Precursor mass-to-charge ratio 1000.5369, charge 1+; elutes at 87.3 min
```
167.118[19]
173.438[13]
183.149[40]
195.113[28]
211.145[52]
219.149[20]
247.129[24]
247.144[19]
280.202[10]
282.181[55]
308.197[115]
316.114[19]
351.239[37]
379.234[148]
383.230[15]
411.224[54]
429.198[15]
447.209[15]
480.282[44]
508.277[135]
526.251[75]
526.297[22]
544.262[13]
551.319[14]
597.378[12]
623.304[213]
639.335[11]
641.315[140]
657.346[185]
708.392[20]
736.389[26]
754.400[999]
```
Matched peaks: y2 at 247.129, y4 at 447.209, y6 at 657.346, b2 at 247.144, y4-H2O at 429.198, y6-H2O at 639.335, a2 at 219.149, int. PP-CO at 167.118, int. PL-CO at 183.149, int. PP at 195.113, int. PL at 211.145, int. PLA at 282.181, int. PPL at 308.197, int. AED at 316.114, int. PPLA at 379.234, int. PLAE at 411.224, int. PPLAE at 508.277, int. PLAED at 526.251, int. PPLAED at 623.304
Call: FVPPLAEDL
Match probability: 99%
Modified residues: none
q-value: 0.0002

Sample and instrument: Organism(s): Homo sapiens. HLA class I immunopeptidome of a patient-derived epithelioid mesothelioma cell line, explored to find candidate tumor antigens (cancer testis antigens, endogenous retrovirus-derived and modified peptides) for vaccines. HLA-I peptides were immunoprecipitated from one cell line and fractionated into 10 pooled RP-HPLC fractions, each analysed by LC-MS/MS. Take into account that no protease digestion was applied to these peptides. Data were collected on Orbitrap Fusion.